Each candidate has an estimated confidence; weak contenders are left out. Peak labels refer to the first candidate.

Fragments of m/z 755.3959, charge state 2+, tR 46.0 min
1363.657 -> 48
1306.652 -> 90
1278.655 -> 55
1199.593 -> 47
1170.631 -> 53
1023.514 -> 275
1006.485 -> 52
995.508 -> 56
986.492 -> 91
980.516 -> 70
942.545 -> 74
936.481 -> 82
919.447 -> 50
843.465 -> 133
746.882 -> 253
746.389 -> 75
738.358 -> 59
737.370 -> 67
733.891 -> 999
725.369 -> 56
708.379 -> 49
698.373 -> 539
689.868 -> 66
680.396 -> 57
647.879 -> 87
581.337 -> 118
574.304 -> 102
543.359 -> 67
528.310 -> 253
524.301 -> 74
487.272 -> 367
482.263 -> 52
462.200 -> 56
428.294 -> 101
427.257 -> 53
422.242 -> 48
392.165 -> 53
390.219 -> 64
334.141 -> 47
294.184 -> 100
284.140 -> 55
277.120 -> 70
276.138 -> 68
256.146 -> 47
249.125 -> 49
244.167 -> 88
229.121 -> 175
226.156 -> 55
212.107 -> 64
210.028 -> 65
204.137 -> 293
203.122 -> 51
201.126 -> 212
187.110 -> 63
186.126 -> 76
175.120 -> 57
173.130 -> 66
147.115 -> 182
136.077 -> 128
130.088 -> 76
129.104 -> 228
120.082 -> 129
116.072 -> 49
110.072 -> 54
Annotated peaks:
mz,ion
147.12,y1
204.14,y2
390.22,y3
487.27,y4
574.30,y5
986.49,y9
698.37,y13++
212.11,b2
524.30,b5
708.38,b7
936.48,b9
1023.51,b10
1306.65,b12
129.10,y1-H2O
130.09,y1-NH3
186.13,y2-H2O
187.11,y2-NH3
919.45,b9-NH3
1006.49,b10-NH3
680.40,a7
1278.66,a12
746.39,precursor-H2O++
746.88,precursor-NH3++
Matches:
1) (+43.01)-APVGRPSPMSPWGK [0.85]
PTMs: carbamylation on the N-terminus; Calculated monoisotopic mass: 1508.7558 Da; Protein: Large ribosomal subunit protein uL2 (rplB, A0AB35G078); Order not shown by the fragments: V3-R5, P6-S7, P8-M9

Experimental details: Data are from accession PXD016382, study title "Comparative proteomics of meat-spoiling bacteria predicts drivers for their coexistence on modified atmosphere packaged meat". Conditions of this sample: material: bacterial cells; medium: meat simulation medium; time: exponential growth phase. Proteins were cut into peptides with trypsin. Acquired on Q Exactive HF-X with HCD.